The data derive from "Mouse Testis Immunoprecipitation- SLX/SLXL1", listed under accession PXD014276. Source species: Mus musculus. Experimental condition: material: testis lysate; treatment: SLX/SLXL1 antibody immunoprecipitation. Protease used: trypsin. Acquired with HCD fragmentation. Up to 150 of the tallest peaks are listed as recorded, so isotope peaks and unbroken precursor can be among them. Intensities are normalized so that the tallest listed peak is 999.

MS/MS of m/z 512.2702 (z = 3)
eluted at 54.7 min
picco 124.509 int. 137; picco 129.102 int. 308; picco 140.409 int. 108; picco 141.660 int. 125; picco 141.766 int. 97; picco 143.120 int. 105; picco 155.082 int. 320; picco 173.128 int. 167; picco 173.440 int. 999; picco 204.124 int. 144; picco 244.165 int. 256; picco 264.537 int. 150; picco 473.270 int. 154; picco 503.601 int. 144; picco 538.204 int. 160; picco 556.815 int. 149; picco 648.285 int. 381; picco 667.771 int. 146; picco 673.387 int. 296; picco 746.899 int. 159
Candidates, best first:
* KTESSDITSLTQPK, 90%
Formula: C64H111N17O26; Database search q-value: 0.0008; Measured neutral mass: 1533.789 Da
Peak annotations: 648.285 is b6; 129.102 is y1-H2O; 673.387 is y6; 244.165 is y2; 473.270 is y4